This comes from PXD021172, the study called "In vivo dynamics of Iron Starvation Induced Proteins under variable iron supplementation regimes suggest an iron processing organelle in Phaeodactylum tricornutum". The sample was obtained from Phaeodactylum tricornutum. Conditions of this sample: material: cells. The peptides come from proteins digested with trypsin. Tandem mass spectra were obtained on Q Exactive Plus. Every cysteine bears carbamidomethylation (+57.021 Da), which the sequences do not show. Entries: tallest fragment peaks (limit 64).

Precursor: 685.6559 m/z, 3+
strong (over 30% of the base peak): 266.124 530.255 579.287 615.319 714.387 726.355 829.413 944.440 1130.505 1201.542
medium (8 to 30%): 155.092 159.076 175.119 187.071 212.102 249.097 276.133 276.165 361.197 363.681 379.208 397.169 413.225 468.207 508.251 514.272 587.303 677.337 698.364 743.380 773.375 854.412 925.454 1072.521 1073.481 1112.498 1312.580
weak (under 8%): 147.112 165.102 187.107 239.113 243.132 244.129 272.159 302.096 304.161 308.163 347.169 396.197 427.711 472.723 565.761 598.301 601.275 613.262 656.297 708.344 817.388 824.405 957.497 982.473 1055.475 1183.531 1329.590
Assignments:
* 175.119 = y1 +R
* 276.165 = y2 +T
* 413.225 = y3 +H
* 514.272 = y4 +T
* 615.319 = y5 +T
* 308.163 = y5^2
* 714.387 = y6 +V
* 829.413 = y7 +D
* 944.440 = y8 +D
* 472.723 = y8^2
* 1073.481 = y9 +E
* 1130.505 = y10 +G
* 565.761 = y10^2
* 1201.542 = y11 +A
* 601.275 = y11^2
* 1329.590 = y12 +Q
* 266.124 = b2 +HQ
* 379.208 = b3 +I
* 508.251 = b4 +E
* 579.287 = b5 +A
* 726.355 = b6 +F
* 363.681 = b6^2
* 854.412 = b7 +Q
* 427.711 = b7^2
* 925.454 = b8 +A
* 982.473 = b9 +G
* 396.197 = y3-NH3
* 1055.475 = y9-H2O
* 1112.498 = y10-H2O
* 1183.531 = y11-H2O
* 1312.580 = y12-NH3
* 656.297 = y12-H2O^2
* 249.097 = b2-NH3
* 361.197 = b3-H2O
* 708.344 = b6-H2O
* 698.364 = a6
* 159.076 = int(GE-CO)
* 187.071 = int(GE)
* 239.113 = int(TH)
* 243.132 = int(IE)
* 276.133 = int(FQ)
* 302.096 = int(GED)
* 347.169 = int(AFQ)
Potential peptides:
* HQIEAFQAGEDDVTTHTR, firm, 99%
Precursor mass error: +0.3 ppm; Bonds covered: 16 of 17; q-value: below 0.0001; From protein: Uncharacterized protein (PHATRDRAFT_48972, B7G927); Protein positions: 322-339; Neutral mass: 2053.946 Da